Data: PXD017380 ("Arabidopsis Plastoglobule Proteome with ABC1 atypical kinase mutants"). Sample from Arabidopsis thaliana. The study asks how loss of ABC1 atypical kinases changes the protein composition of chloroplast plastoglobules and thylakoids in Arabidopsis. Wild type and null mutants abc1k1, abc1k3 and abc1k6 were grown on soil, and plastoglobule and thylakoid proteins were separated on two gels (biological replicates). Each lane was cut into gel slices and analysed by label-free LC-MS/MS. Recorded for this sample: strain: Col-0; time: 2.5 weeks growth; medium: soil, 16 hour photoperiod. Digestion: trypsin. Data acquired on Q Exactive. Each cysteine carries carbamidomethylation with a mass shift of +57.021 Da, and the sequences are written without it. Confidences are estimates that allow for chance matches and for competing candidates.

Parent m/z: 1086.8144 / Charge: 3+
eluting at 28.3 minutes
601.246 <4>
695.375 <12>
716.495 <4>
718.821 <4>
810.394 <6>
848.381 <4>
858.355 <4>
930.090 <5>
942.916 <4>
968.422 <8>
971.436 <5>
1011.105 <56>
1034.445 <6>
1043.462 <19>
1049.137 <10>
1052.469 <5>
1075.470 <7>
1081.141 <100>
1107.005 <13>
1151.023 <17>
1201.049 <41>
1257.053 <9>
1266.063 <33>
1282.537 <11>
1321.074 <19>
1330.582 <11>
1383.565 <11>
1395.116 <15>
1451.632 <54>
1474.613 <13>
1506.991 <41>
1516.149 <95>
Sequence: NIEDEQETSKAENNETERESDDSNLSFK
Est. probability: 90%
Modified residues: none | Formula: C130H204N38O60 | Precursor mass error: +4.1 ppm | Cleavages seen: 8 of 27 | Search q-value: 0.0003 | Protein match: NAD(P)H-quinone oxidoreductase subunit S, chloroplastic (ndhS, Q9T0A4) | Stretches of unproven order: N1-I2, D4-E5, Q6-E7, T8-S9, K10-E12, N13-D21, S23-K28
Identified fragments:
601.246 <4> [b5]
695.375 <12> [y6]
716.495 <4> [?]
718.821 <4> [?]
810.394 <6> [y7]
848.381 <4> [?]
858.355 <4> [b7]
930.090 <5> [?]
942.916 <4> [y16^2]
968.422 <8> [?]
971.436 <5> [?]
1011.105 <56> [y26^3]
1034.445 <6> [y18-NH3^2]
1043.462 <19> [?]
1049.137 <10> [?]
1052.469 <5> [?]
1075.470 <7> [?]
1081.141 <100> [prec-NH3^3]
1107.005 <13> [y19^2]
1151.023 <17> [?]
1201.049 <41> [y21^2]
1257.053 <9> [y22-NH3^2]
1266.063 <33> [?]
1282.537 <11> [b22^2]
1321.074 <19> [y23-NH3^2]
1330.582 <11> [?]
1383.565 <11> [?]
1395.116 <15> [?]
1451.632 <54> [y25^2]
1474.613 <13> [b26-NH3^2]
1506.991 <41> [?]
1516.149 <95> [y26^2]